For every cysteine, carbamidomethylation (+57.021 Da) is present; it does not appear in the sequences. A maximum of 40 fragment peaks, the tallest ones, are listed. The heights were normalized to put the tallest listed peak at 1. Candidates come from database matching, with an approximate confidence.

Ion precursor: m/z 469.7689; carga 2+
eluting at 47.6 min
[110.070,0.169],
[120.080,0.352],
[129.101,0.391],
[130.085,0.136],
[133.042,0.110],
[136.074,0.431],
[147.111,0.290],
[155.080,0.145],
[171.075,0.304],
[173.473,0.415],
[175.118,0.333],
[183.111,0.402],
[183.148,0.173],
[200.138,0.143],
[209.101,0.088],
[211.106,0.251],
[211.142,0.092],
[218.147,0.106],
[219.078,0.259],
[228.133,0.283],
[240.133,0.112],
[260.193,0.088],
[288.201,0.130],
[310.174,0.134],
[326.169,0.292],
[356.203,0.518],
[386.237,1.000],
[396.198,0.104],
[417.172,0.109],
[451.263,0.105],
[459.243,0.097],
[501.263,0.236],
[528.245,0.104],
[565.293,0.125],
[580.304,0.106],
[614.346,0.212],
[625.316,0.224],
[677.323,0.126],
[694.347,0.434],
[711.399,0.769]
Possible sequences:
1. LNPLDPAAK (prob. 99%)
Modifications: none | Chemical formula: C42H71N11O13 | Calculated monoisotopic mass: 937.5233 Da | Intensity explained: 49% | Bonds covered: 6 of 8 | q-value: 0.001 | Order not shown by the fragments: L1-N2, P6-A7
Peak annotations:
[110.070,0.169] "?",
[120.080,0.352] "?",
[129.101,0.391] "y1-H2O",
[130.085,0.136] "y1-NH3",
[133.042,0.110] "?",
[136.074,0.431] "?",
[147.111,0.290] "y1",
[155.080,0.145] "?",
[171.075,0.304] "?",
[173.473,0.415] "?",
[175.118,0.333] "?",
[183.111,0.402] "?",
[183.148,0.173] "?",
[200.138,0.143] "a2",
[209.101,0.088] "?",
[211.106,0.251] "b2-NH3",
[211.142,0.092] "?",
[218.147,0.106] "y2",
[219.078,0.259] "?",
[228.133,0.283] "b2",
[240.133,0.112] "int. PAA",
[260.193,0.088] "?",
[288.201,0.130] "?",
[310.174,0.134] "?",
[326.169,0.292] "int. PLD",
[356.203,0.518] "y7++",
[386.237,1.000] "y4",
[396.198,0.104] "?",
[417.172,0.109] "?",
[451.263,0.105] "?",
[459.243,0.097] "?",
[501.263,0.236] "y5",
[528.245,0.104] "?",
[565.293,0.125] "int. PLDPAA",
[580.304,0.106] "?",
[614.346,0.212] "y6",
[625.316,0.224] "?",
[677.323,0.126] "?",
[694.347,0.434] "?",
[711.399,0.769] "y7"

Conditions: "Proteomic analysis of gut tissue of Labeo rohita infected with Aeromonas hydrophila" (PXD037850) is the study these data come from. Sample species: Labeo rohita. The protease used was trypsin. The measurements used Orbitrap Fusion as the mass spectrometer and HCD for fragmentation.